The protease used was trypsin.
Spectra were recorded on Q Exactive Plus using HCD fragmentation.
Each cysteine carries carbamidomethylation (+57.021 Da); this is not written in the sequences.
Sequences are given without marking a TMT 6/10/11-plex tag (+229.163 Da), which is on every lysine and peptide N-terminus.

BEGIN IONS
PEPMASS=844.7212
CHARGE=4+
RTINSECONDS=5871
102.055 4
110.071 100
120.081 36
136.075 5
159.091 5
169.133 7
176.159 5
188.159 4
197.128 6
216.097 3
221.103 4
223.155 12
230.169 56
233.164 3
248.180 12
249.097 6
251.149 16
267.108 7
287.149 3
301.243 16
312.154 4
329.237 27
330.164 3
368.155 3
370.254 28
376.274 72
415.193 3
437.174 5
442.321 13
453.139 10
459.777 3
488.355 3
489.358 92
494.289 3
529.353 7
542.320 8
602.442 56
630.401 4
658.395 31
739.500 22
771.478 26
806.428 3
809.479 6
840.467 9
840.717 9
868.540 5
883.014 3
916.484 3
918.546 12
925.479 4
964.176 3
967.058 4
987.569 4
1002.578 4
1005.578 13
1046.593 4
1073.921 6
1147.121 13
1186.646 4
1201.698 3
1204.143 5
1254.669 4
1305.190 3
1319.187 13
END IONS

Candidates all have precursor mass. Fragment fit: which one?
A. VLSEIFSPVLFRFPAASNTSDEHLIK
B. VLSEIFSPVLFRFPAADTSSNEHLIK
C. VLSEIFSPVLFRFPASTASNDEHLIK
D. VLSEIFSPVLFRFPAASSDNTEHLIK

Answer: D
The b and y ion matches total 22 for A, 22 for B, 21 for C and 25 for D.

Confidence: 0.99
Labelled peaks: 376.274 -> y1+; 489.358 -> y2+; 602.442 -> y3+; 739.500 -> y4+; 370.254 -> y4++; 868.540 -> y5+; 542.320 -> y7++; 806.428 -> y13++; 329.237 -> b1+; 442.321 -> b2+; 529.353 -> b3+; 658.395 -> b4+; 771.478 -> b5+; 918.546 -> b6+; 1005.578 -> b7+; 1201.698 -> b9+; 809.479 -> b12++; 883.014 -> b13++; 967.058 -> b15++; 1002.578 -> b16++; 1147.121 -> b19++; 1204.143 -> b20++; 1254.669 -> b21++; 1319.187 -> b22++; 925.479 -> b23+++; 987.569 -> b7-H2O+; 301.243 -> a1+; 630.401 -> a4+; 840.467 -> prec-NH3++++; 169.133 -> int(PV-CO); 197.128 -> int(PV); 216.097 -> int(NT); 223.155 -> int(HL-CO); 249.097 -> int(EH-H2O); 251.149 -> int(HL); 267.108 -> int(EH); 312.154 -> int(LSE-H2O); 330.164 -> int(LSE); 368.155 -> int(TEH); 102.055 -> E immonium; 110.071 -> H immonium; 120.081 -> F immonium; 230.169 -> cleaved tag; 840.717 -> prec-NH3++++ isotope